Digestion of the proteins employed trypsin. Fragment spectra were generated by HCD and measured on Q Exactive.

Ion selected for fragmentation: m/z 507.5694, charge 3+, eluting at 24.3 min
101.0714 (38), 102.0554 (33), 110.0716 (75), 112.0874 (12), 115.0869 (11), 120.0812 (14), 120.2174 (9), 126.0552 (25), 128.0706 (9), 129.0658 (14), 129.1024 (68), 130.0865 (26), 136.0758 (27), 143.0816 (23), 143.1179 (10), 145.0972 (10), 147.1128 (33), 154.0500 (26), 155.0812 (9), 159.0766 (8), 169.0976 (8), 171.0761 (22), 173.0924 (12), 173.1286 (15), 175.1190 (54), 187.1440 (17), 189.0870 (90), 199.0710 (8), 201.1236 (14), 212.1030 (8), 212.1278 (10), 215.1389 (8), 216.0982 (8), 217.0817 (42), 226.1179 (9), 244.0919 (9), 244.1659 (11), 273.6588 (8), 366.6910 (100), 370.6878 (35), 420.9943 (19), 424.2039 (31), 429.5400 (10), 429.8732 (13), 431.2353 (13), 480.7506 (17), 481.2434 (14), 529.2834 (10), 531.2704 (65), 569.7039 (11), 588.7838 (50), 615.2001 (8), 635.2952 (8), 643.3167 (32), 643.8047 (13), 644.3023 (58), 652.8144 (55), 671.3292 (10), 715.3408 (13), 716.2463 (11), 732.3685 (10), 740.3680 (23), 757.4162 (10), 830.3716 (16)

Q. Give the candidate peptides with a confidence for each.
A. SEQDTLDGETNRR
Reliability: 99%

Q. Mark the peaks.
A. 175.1190 (y1); 273.6588 (y4²⁺); 732.3685 (y6); 366.6910 (y6²⁺); 424.2039 (y7²⁺); 480.7506 (y8²⁺); 531.2704 (y9²⁺); 588.7838 (y10²⁺); 652.8144 (y11²⁺); 217.0817 (b2); 529.2834 (y4-NH3); 830.3716 (y7-NH3); 643.8047 (y11-H2O²⁺); 644.3023 (y11-NH3²⁺); 199.0710 (b2-H2O); 189.0870 (a2); 187.1440 (internal-TL-CO); 215.1389 (internal-TL); 216.0982 (internal-TN); 244.0919 (internal-QD); 101.0714 (Q immonium); 102.0554 (E immonium); 112.0874 (R-NH3 immonium)